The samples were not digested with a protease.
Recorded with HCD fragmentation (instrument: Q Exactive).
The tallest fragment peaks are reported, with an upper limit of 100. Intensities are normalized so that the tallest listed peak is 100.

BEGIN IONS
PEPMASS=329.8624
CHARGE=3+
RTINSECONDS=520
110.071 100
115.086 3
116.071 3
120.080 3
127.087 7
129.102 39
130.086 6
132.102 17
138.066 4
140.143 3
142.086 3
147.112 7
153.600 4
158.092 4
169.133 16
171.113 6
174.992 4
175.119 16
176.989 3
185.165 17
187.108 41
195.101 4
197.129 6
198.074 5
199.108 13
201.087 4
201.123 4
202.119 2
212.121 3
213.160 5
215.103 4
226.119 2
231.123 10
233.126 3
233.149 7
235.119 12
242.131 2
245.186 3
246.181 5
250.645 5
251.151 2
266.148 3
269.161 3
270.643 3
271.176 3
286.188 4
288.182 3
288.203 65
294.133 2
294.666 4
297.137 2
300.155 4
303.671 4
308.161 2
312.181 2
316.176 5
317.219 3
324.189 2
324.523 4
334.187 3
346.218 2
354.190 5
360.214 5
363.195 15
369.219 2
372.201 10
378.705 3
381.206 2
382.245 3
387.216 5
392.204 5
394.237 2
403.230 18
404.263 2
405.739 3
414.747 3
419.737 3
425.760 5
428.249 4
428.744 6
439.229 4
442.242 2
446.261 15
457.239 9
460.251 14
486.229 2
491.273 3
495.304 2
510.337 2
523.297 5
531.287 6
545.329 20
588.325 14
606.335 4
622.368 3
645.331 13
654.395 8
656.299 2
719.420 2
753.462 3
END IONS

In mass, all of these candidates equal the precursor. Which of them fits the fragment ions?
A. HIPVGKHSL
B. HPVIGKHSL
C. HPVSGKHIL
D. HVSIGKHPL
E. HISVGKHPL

C, peptide HPVSGKHIL.

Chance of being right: 99%
Ion assignments: 110.071 (imm(H)) | 132.102 (y1) | 235.119 (b2) | 245.186 (y2) | 294.666 (b6-H2O^2+) | 303.671 (b6^2+) | 316.176 (b3-H2O) | 324.189 (parent-NH3^3+) | 334.187 (b3) | 363.195 (b7-H2O^2+) | 372.201 (b7^2+) | 382.245 (y3) | 419.737 (b8-H2O^2+) | 425.760 (y8^2+) | 428.744 (b8^2+) | 510.337 (y4) | 588.325 (b6-H2O) | 606.335 (b6) | 654.395 (y6) | 753.462 (y7)
Looks chimeric with: DVKNAGDLR, charge 3, m/z 329.85; its peaks: 175.119 (y1) | 215.103 (b2) | 288.203 (y2) | 403.230 (y3) | 457.239 (b4) | 460.251 (y4) | 531.287 (y5) | 645.331 (y6)